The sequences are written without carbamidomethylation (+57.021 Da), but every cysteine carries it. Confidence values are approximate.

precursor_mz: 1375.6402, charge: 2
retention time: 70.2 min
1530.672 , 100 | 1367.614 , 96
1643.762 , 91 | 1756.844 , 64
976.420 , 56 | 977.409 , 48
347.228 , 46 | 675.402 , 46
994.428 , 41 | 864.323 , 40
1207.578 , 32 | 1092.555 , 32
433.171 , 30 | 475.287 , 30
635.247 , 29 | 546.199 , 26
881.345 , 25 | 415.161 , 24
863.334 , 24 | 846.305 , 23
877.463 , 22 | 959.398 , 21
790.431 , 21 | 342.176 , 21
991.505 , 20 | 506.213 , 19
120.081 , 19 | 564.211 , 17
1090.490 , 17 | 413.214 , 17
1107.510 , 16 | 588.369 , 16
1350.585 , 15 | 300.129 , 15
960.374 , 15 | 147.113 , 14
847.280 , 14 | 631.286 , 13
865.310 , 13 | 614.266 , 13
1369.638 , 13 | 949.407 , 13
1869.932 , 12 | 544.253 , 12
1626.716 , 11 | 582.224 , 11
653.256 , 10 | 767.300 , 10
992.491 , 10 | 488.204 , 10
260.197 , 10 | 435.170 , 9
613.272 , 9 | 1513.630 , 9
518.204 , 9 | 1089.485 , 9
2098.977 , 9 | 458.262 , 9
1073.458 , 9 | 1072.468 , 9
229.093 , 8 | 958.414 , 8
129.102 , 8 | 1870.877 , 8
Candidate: ESFSMANNIILYCDTNSDSLQSLK, firm
PTMs: only the fixed ones | Monoisotopic mass: 2749.2575 Da | Mass error: +3.0 ppm | Share of listed intensity explained: 79% | Backbone bonds with an ion: 19 of 23 | Species: Homo sapiens | Measured neutral mass: 2749.266 Da
Peak assignments:
- 1530.67: y13+
- 1367.61: y12+
- 1643.76: y14+
- 1756.84: y15+
- 976.42: b9-H2O+
- 977.41: b9-NH3+
- 347.23: y3+
- 675.40: y6+
- 994.43: b9+
- 864.32: b8-NH3+
- 1207.58: y11+
- 1092.56: y10+
- 433.17: b4-H2O+
- 475.29: y4+
- 635.25: b6-H2O+
- 881.35: b8+
- 863.33: b8-H2O+
- 877.46: y8+
- 790.43: y7+
- 342.18: int(NNI)
- 991.51: y9+
- 120.08: imm F
- 564.21: b5-H2O+
- 1090.49: b10-NH3+
- 413.21: int(ANNI)
- 1107.51: b10+
- 588.37: y5+
- 1350.59: y12-NH3+
- 300.13: int(ANN)
- 147.11: y1+
- 1869.93: y16+
- 1626.72: y14-NH3+
- 582.22: b5+
- 653.26: b6+
- 767.30: b7+
- 992.49: y17++
- 260.20: y2+
- 1513.63: y13-NH3+
- 458.26: y4-NH3+
- 229.09: int(NN)
- 129.10: y1-H2O+

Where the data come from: The sample originates from Homo sapiens. Experimental condition: tag: FLAG. The peptides result from digestion with trypsin. Fragment ions were generated by HCD.